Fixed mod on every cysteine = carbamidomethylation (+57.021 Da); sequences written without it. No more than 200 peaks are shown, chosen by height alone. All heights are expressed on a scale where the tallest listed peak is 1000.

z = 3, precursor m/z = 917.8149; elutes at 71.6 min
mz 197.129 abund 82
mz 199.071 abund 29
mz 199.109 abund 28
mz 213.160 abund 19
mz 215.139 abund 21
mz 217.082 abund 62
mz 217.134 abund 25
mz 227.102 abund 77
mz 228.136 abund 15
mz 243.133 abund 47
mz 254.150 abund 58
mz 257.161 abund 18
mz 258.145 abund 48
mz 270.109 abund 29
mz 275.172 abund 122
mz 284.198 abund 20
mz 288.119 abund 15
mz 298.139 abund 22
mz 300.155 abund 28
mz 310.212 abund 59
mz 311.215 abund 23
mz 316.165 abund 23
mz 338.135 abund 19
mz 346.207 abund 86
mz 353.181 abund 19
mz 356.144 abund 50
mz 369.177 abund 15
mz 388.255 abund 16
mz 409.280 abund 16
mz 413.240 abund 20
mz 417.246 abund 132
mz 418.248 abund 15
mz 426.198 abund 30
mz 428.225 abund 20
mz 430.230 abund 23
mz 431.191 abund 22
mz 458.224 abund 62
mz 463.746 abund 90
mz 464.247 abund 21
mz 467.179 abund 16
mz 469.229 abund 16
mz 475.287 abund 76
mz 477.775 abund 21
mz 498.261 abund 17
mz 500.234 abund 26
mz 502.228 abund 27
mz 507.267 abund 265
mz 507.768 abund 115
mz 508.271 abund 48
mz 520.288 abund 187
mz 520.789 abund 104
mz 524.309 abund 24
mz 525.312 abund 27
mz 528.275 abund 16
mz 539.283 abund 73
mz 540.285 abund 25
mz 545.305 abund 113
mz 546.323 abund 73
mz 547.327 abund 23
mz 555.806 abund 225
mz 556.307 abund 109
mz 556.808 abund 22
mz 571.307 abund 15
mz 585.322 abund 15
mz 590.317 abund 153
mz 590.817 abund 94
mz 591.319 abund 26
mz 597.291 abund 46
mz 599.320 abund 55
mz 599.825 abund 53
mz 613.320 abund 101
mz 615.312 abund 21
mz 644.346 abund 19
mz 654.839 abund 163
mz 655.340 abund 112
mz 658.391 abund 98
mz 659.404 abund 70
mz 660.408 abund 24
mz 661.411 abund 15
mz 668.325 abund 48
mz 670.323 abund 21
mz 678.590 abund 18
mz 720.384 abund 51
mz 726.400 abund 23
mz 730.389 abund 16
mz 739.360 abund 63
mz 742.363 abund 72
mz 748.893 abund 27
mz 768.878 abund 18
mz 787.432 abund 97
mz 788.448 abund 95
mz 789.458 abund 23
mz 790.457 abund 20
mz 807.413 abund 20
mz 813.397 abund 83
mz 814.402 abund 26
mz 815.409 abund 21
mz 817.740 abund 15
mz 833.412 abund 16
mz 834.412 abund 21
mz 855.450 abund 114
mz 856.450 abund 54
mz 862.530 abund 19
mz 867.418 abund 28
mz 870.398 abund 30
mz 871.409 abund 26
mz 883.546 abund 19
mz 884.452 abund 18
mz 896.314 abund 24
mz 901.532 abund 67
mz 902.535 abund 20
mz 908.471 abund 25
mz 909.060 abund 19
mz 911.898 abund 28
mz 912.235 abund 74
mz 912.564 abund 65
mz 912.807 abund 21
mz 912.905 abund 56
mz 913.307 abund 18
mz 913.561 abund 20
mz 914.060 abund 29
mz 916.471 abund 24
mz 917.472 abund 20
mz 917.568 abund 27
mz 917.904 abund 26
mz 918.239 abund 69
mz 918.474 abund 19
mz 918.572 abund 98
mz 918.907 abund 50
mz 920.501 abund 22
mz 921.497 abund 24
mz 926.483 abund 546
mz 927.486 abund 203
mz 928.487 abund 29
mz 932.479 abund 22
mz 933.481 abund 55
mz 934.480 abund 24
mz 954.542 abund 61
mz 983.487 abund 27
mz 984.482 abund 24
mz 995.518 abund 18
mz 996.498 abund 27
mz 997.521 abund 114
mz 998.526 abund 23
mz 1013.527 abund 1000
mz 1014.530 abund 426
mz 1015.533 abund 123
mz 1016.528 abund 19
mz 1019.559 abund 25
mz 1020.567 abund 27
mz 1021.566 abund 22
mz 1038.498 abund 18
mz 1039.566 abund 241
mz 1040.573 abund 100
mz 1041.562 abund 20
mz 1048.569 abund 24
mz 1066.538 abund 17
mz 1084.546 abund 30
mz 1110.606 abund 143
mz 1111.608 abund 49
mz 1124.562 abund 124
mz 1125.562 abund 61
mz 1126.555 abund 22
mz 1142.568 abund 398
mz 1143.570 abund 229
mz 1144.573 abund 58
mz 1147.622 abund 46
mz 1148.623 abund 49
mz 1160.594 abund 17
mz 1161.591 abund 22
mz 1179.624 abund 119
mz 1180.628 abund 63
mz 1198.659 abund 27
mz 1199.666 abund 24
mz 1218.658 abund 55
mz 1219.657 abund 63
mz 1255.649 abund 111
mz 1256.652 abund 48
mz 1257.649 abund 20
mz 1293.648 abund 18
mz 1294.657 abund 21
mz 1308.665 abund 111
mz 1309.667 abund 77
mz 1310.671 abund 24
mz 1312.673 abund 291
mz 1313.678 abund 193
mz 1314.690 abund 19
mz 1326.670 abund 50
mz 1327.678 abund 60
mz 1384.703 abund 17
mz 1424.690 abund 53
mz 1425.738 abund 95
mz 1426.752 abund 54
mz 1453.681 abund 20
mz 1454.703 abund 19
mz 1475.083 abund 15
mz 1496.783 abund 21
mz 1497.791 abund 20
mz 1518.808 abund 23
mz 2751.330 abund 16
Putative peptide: IPTTAELEAIASELGIEPEEIQAAQK
How sure: 95%
Chemical formula: C120H199N29O44
Share of listed intensity explained: 58%
Cleavages seen: 18 of 25
From protein: Slr1809 protein (slr1809, P73692)
Residues: 26-51
Organism: Synechocystis sp.
Peaks accounted for: int. SE-H2O at 199.071 | int. PT at 199.109 | int. EL-CO at 215.139 | int. SE at 217.082 | int. EP at 227.102 | int. EL at 243.133 | y2-H2O at 257.161 | y2-NH3 at 258.145 | int. ASE-H2O at 270.109 | y2 at 275.172 | a3 at 284.198 | int. ASE at 288.119 | int. PTT at 300.155 | int. EPE-H2O at 338.135 | y3 at 346.207 | int. EPE at 356.144 | b4 at 413.240 | y4 at 417.246 | y4 13C at 418.248 | int. IEPE at 469.229 | y9-H2O^2+ at 498.261 | int. EEIQ at 500.234 | y9^2+ at 507.267 | y9^2+ 13C at 507.768 | y9^2+ 13C2 at 508.271 | y5-NH3 at 528.275 | y5 at 545.305 | a6 at 585.322 | int. PEEIQ at 597.291 | b6 at 613.320 | y6 at 658.391 | int. PEEIQA at 668.325 | b7 at 726.400 | y7 at 787.432 | b8 at 855.450 | b8 13C at 856.450 | b9-H2O at 908.471 | b9 at 926.483 | b9 13C at 927.486 | b9 13C2 at 928.487 | y9-H2O at 995.518 | y9-NH3 at 996.498 | y9 at 1013.527 | y9 13C at 1014.530 | y9 13C2 at 1015.533 | y9 13C3 at 1016.528 | b10 at 1039.566 | b10 13C at 1040.573 | b11 at 1110.606 | b11 13C at 1111.608 | y10-H2O at 1124.562 | y10-H2O 13C at 1125.562 | y10 at 1142.568 | y10 13C at 1143.570 | y10 13C2 at 1144.573 | y22-NH3^2+ at 1161.591 | b12-H2O at 1179.624 | b12-H2O 13C at 1180.628 | y11 at 1255.649 | y11 13C at 1256.652 | y11 13C2 at 1257.649 | y12-H2O at 1294.657 | b13-H2O at 1308.665 | b13-H2O 13C at 1309.667 | b13-H2O 13C2 at 1310.671 | y12 at 1312.673 | y12 13C at 1313.678 | y12 13C2 at 1314.690 | b13 at 1326.670 | b13 13C at 1327.678 | b15 at 1496.783 | b15 13C at 1497.791

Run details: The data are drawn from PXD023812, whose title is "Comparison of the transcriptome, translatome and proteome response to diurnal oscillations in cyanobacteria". The specimen is from Synechocystis sp. PCC 6803 substr. GT-I. Sample details: strain: PCC 6803 substrain GT-I; material: cells; medium: BG-11; setting: turbidostat photobioreactor, artificial day-night light regime, 7% CO2. Protease used: trypsin. Measured on Q Exactive HF (HCD).